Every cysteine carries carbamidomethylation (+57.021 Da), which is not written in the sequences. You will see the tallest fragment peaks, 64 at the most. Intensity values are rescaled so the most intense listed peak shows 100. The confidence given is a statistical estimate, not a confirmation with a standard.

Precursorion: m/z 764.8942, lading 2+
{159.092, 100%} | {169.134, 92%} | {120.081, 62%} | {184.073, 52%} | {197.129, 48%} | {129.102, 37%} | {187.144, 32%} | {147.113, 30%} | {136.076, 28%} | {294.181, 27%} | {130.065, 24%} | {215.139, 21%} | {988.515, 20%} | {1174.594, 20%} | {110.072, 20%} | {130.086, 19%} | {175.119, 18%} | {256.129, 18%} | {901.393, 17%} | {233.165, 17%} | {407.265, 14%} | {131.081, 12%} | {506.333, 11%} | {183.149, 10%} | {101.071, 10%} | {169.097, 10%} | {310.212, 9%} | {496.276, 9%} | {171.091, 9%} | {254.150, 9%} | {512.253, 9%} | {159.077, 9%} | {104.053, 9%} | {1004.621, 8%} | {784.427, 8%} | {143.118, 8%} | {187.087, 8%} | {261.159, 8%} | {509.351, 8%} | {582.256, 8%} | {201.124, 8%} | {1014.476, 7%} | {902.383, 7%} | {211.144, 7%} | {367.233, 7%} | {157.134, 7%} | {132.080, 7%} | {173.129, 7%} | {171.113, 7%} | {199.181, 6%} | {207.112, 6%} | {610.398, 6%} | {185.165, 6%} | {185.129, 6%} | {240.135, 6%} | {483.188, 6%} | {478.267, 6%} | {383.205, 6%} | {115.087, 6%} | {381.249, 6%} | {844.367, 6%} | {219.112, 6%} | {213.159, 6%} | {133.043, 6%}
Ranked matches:
- SAPVWGFYDVLFK (prob. 0.99)
Modified residues: none; Formula: C77H105N15O18; Monoisotopic mass: 1527.7762 Da; Precursor mass error: -1.5 ppm; Matched intensity: 41%; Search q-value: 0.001; From protein: 2-methylcitrate dehydratase (NCU00680, Q7SHX3); Measured neutral mass: 1527.774 Da
Assignments: 120.081 imm F, 129.102 y1-H2O, 130.086 y1-NH3, 131.081 a2, 136.076 imm Y, 147.113 y1, 159.077 b2, 159.092 imm W, 256.129 b3, 294.181 y2, 383.205 internal PVW, 407.265 y3, 483.188 internal GFYD, 506.333 y4, 784.427 y6, 988.515 y8, 1174.594 y9

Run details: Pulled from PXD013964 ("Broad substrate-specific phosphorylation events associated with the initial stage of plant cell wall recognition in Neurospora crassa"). Species of origin: Neurospora crassa. The sample: strain: FGSC 2489; genotype: wild type; medium: Vogel's salts, pre-grown on 2% sucrose; treatment: glucomannodextrins; dose: 2 mM; time: 2 minute. Peptides were generated by digestion with trypsin. These spectra were measured on Q Exactive.